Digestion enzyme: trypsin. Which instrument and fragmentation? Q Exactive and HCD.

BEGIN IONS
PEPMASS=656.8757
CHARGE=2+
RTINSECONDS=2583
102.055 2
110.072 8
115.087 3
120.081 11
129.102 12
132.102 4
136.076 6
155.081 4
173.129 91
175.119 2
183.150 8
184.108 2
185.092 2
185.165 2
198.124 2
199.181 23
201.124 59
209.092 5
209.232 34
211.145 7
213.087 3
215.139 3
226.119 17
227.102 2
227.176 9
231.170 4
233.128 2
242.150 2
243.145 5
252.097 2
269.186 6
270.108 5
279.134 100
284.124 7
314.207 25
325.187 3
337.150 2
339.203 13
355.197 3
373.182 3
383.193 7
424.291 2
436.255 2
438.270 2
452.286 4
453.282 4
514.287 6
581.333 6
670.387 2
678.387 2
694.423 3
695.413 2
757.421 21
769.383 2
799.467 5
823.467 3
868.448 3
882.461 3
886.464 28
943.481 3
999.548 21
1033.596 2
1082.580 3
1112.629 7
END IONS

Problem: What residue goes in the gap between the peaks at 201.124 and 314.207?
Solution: Between the peaks lies a gap of 113.083, matching leucine or isoleucine (L/I), for which the residue mass is 113.084.

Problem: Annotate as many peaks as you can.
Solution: 173.13 a2, 201.12 b2, 886.46 y8, 314.21 b3, 199.18 internal LL-CO, 757.42 y7, 999.55 y9, 227.18 internal LL, 284.12 internal PGE, 383.19 internal PGEV, 1112.63 y10, 514.29 y5, 799.47 b7, 231.17 y2, 132.10 y1, 155.08 internal PG, 373.18 internal ESR, 1082.58 b10, 868.45 y8-H2O, 670.39 y6, 102.06 immonium E

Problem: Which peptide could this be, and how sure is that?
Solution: SLLIESRPGEVI
P(correct): 0.99

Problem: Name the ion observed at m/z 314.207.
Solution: m/z: 314.207 | Ion: b3 | Description: the first 3 residues (SLL), charge 1+

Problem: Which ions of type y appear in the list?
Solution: y1, y2, y5, y6, y7, y8, y9 and y10.

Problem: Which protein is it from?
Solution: DnaJ homolog subfamily A member 1 (BOX15_Mlig009083g1, A0A267FJQ0), residues 286 to 297; number of other genes with the same peptide: 5.

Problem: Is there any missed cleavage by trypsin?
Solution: No missed sites.